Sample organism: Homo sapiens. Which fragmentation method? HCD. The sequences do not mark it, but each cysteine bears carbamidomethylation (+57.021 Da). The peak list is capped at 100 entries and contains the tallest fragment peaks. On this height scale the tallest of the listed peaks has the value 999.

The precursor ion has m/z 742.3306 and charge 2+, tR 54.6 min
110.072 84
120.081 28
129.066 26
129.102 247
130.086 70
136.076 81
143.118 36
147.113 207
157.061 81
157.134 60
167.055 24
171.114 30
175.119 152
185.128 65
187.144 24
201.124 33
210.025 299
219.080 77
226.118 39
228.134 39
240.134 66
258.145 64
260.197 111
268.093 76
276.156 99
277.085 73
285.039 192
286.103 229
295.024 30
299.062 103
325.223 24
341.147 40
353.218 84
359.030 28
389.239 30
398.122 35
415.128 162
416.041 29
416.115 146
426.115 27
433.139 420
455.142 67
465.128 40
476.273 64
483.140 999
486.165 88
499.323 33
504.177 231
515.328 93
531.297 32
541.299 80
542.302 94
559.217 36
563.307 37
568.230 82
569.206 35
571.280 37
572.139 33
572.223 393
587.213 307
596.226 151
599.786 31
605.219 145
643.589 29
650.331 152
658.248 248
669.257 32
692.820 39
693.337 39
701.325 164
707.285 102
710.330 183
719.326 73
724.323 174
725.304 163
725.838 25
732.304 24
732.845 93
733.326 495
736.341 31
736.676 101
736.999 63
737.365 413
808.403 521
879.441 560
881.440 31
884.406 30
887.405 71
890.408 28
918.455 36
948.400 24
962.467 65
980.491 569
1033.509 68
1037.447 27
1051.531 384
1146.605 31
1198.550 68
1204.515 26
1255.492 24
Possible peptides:
1. [+43.0058]-Q[+0.9840]EMATAASSSSLEK, probability 0.99
Explained intensity: 48%
Precursor neutral mass: 1482.647 Da
Peaks accounted for: 129.102 is y1-H2O+, 130.086 is y1-NH3+, 147.113 is y1+, 201.124 is internal SL, 258.145 is y2-H2O+, 276.156 is y2+, 389.239 is y3+, 415.128 is b3-H2O+, 416.115 is b3-NH3+, 433.139 is b3+, 476.273 is y4+, 486.165 is b4-H2O+, 504.177 is b4+, 563.307 is y5+, 587.213 is b5-H2O+, 605.219 is b5+, 650.331 is y6+, 658.248 is b6-H2O+, 733.326 is p-H2O++, 737.365 is y7+, 808.403 is y8+, 879.441 is y9+, 962.467 is y10-H2O+, 980.491 is y10+, 1033.509 is y11-H2O+, 1051.531 is y11+